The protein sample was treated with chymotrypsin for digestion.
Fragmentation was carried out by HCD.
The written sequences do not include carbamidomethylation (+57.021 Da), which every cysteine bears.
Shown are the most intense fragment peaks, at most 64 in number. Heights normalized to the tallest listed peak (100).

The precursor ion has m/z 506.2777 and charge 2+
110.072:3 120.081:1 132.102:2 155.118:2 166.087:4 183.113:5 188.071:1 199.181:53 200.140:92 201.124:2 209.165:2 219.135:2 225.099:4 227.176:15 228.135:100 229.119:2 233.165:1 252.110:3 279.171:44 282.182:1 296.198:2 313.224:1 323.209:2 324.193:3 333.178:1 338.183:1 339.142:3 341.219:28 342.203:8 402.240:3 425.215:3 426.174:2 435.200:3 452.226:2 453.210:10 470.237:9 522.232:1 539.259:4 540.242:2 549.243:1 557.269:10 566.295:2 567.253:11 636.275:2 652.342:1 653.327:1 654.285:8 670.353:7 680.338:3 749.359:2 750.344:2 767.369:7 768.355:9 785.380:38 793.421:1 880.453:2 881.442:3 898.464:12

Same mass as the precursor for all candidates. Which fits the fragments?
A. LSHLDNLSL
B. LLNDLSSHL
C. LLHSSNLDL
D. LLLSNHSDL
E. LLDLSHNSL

Choice E (LLDLSHNSL).

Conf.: probable
Alternative assignments: LLDLSHNSI (unlikely)
Fragment assignments (best match): 110.072 [imm(H)] | 132.102 [y1] | 199.181 [a2] | 201.124 [y2-H2O] | 209.165 [b2-H2O] | 219.135 [y2] | 227.176 [b2] | 324.193 [b3-H2O] | 333.178 [y3] | 338.183 [LSH internal] | 339.142 [SHN internal] | 342.203 [b3] | 426.174 [SHNS internal] | 452.226 [y4-H2O] | 453.210 [y4-NH3] | 470.237 [y4] | 539.259 [y5-H2O] | 540.242 [y5-NH3] | 557.269 [y5] | 652.342 [y6-H2O] | 653.327 [y6-NH3] | 670.353 [y6] | 767.369 [y7-H2O] | 768.355 [y7-NH3] | 785.380 [y7] | 793.421 [b7] | 880.453 [b8] | 881.442 [y8-NH3] | 898.464 [y8]